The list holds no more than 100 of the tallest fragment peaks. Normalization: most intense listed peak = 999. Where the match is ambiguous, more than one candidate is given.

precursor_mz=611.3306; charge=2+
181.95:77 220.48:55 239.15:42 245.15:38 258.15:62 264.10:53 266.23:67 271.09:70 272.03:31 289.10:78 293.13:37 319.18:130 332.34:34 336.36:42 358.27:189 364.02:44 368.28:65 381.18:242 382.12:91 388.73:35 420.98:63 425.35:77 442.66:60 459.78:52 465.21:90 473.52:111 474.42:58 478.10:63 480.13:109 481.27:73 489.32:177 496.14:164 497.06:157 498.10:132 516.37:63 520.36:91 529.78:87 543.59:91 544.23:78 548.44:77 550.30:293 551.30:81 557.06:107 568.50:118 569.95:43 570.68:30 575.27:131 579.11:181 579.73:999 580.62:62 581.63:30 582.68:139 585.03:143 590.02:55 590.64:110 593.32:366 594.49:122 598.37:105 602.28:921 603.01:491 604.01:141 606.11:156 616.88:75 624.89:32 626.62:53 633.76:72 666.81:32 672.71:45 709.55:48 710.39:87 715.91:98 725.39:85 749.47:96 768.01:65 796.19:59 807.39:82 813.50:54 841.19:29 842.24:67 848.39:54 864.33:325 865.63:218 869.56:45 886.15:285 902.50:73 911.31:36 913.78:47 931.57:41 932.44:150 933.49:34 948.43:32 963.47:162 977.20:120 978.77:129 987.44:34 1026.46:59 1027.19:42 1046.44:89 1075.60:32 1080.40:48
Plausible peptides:
1. M(+15.99)PLDGIVVYAK 0.98
Precursor mass error: -0.7 ppm
Protein match: Listeria/Bacterioides repeat-containing protein (SAMN02745229_03511, A0A1M6DFM6)
Protein positions: 1174-1184
Protein's organism: Butyrivibrio fibrisolvens
Measured neutral mass: 1220.647 Da
Assigned peaks: 579.73 = y5 | 602.28 = precursor-H2O++ | 864.33 = y8 | 381.18 = y3 | 358.27 = b3 | 489.32 = y9++ | 480.13 = y4 | 749.47 = y7 | 580.62 = y5 isotope | 245.15 = b2 | 1075.60 = b10

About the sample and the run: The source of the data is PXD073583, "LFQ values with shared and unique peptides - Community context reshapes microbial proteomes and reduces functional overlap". Recorded for this sample: medium: YCFA medium. Peptides were generated by digestion with trypsin. Ion dissociation was performed by CID. Fragment masses are of low resolution, good to about 0.5 m/z.